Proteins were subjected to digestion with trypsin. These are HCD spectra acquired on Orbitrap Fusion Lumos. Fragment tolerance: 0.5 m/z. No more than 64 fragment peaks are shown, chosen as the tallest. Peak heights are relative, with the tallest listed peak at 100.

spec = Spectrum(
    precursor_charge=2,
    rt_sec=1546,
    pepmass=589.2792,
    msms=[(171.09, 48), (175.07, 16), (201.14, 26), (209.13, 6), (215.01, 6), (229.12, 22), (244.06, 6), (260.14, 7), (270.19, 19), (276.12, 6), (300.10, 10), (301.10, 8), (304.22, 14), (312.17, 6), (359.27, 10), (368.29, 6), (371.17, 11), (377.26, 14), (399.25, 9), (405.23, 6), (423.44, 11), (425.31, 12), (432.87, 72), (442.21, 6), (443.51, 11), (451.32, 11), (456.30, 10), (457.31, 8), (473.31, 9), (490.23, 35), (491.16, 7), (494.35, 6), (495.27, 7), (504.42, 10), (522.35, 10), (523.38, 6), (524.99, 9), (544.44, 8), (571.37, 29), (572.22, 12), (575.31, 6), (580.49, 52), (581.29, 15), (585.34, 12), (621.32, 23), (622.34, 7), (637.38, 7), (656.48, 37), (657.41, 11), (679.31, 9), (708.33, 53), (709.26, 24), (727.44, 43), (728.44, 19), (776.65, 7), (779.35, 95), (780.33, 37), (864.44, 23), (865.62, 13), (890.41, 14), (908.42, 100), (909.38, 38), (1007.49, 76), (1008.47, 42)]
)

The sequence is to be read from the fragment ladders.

With a charge of 2+, the precursor at m/z 589.2792 amounts to 1176.544 Da as a neutral molecule.

From the C-terminus, the y series, with water plus one proton (19.018) as its origin:
y1 175.07: +156.05 = R
y2 304.22: +129.15 = E
y? 490.23: +186.01 = tentatively W, or A + D, or E + G, or S + V, order unknown
y? 621.32: +131.09 = M
y? 708.33: +87.01 = S
y? 779.35: +71.02 = A
y? 908.42: +129.07 = E
y? 1007.49: +99.07 = V
Step from the final y ion to the whole peptide (MH+): 170.06 = tentatively A + V, or G + L/I, order unknown

For the b series, read from the N-terminus and start from a proton (1.007):
b2 171.09: +170.08 = tentatively A + V, or G + L/I, order unknown
b3 270.19: +99.10 = V
b4 399.25: +129.06 = E

Sequence with mass gaps: <170.08>VEASM<186.01>ER.

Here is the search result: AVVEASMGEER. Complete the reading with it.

AV accounts for the 170.08 gap (calc. 170.106).
GE accounts for the 186.01 gap (calc. 186.064).
The whole peptide comes to 1176.544 Da, against 1176.544 measured.

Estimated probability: 0.99
What each peak is:
mz,ion
171.09,b2
175.07,y1
270.19,b3
304.22,y2
371.17,a4
399.25,b4
442.21,a5
473.31,y4-NH3
490.23,y4
491.16,y4 iso1
495.27,y9-H2O++
504.42,y9++
580.49,p-H2O++
621.32,y5
622.34,y5 iso1
708.33,y6
709.26,y6 iso1
727.44,b8-H2O
728.44,b8-H2O iso1
779.35,y7
780.33,y7 iso1
890.41,y8-H2O
908.42,y8
909.38,y8 iso1
1007.49,y9
1008.47,y9 iso1